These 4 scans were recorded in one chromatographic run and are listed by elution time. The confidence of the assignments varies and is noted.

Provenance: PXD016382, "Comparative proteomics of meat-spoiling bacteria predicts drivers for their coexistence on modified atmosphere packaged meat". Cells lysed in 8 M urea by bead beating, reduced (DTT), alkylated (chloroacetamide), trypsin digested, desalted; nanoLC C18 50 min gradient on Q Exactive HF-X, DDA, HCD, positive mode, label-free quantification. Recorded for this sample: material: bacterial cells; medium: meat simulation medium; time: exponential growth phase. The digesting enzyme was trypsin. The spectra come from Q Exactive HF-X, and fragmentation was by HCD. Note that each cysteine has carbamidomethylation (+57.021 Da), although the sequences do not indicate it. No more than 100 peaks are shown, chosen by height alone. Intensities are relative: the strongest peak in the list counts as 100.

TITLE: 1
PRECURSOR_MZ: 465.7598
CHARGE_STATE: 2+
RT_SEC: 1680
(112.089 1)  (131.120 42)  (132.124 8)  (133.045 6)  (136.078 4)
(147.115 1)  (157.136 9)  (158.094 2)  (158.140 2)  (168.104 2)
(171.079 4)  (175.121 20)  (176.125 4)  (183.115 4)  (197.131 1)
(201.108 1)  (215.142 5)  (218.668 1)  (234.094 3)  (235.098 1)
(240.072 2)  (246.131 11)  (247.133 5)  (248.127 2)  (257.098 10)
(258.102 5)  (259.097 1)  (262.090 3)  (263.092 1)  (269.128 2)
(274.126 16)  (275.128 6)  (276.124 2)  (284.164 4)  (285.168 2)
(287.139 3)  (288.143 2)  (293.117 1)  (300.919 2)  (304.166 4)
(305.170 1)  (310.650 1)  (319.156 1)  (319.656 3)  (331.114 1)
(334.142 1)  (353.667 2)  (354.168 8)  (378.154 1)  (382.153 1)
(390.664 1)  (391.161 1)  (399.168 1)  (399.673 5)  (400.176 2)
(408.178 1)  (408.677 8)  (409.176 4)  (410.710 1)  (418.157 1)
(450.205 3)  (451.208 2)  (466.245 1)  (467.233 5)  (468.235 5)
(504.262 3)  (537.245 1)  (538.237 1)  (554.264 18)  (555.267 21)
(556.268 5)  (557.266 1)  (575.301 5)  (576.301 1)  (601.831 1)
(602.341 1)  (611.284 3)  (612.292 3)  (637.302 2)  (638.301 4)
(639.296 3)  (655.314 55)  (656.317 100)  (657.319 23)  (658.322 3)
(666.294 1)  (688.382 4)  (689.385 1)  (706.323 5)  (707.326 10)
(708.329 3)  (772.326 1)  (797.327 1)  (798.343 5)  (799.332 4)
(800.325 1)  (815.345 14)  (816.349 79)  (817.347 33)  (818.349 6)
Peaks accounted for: 175.121 is y1, 575.301 is y5, 215.142 is a2, 688.382 is y6, 176.125 is y1+i, 504.262 is y4, 158.094 is y1-NH3, 576.301 is y5+i, 689.385 is y6+i
Best hit: EILANQSR, possible, 45%
Observed mass: 929.505 Da

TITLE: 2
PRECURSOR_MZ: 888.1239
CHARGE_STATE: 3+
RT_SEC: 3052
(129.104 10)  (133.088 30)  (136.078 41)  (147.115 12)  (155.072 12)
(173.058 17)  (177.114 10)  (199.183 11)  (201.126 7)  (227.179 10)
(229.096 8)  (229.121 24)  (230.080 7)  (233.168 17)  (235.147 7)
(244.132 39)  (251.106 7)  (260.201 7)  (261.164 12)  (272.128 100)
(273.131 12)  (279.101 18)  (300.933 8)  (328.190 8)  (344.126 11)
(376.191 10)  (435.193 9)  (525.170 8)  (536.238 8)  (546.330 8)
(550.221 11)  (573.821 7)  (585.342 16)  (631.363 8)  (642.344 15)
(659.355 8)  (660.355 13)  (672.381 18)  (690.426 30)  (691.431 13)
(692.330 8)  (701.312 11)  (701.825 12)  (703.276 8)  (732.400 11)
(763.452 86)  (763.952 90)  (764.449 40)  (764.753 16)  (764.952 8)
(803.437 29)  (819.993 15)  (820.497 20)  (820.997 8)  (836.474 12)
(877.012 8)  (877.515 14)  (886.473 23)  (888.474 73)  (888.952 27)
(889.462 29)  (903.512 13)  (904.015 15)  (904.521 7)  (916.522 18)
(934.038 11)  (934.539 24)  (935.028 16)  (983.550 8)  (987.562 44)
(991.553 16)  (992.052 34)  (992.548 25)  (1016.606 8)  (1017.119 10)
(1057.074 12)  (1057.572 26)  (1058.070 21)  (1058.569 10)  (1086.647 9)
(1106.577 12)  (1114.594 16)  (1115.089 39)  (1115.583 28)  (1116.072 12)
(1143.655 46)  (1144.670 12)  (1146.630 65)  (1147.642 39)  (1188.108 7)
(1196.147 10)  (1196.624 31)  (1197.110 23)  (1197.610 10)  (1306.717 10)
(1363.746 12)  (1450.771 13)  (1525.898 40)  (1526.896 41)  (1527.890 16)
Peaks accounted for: no ion series assigned
Best hit: unidentified
Observed mass: 2661.350 Da

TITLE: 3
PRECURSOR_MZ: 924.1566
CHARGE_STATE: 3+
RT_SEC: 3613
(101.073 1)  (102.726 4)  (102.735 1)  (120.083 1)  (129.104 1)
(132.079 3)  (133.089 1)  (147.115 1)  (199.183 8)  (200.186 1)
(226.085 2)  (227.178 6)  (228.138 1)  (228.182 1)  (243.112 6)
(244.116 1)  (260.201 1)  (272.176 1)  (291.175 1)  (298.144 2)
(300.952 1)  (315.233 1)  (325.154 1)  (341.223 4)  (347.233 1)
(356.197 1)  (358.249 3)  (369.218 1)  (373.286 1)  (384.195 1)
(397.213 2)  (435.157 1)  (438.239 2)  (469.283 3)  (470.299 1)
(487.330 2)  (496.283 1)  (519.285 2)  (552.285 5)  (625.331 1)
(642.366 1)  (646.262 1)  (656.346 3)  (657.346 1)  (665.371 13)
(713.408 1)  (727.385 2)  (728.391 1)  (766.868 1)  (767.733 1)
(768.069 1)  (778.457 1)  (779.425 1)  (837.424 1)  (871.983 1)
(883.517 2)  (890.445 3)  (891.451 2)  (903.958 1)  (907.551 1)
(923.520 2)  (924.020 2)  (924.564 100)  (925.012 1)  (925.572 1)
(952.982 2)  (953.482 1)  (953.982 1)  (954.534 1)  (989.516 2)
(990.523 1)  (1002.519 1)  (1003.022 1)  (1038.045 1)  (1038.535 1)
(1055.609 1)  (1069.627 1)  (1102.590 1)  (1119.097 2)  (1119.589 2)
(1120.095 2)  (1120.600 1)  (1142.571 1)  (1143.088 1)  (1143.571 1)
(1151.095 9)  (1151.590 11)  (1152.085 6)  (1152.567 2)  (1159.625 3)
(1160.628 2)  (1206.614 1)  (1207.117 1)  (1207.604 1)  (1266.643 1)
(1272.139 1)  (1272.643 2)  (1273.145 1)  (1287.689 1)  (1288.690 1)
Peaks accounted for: no ion series assigned
Best hit: no peptide assigned
Observed mass: 2769.448 Da

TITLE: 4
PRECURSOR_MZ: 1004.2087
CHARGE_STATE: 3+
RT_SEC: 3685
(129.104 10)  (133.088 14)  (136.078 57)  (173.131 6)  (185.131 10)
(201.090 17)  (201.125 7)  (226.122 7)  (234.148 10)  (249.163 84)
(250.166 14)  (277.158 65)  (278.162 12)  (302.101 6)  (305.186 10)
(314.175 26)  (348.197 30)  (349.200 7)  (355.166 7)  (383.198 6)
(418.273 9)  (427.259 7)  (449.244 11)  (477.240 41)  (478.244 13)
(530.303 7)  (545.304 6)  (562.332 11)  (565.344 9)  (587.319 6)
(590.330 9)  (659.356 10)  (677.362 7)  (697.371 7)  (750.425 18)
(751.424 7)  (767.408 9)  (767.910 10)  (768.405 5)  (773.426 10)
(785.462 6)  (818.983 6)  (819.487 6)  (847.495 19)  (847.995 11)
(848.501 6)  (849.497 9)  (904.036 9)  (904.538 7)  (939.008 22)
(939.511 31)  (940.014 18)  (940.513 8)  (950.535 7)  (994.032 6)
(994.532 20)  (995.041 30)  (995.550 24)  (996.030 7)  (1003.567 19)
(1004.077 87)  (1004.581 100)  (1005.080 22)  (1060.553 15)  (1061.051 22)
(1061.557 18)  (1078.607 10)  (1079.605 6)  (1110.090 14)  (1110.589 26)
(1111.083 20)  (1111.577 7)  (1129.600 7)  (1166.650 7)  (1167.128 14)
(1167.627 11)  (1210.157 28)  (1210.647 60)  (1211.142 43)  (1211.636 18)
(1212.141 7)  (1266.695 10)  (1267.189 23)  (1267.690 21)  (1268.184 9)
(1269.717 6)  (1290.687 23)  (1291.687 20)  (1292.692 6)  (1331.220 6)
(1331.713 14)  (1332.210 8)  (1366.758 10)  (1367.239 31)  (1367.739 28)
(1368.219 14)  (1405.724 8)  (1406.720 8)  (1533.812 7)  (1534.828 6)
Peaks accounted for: no ion series assigned
Best hit: no reliable match
Observed mass: 3009.604 Da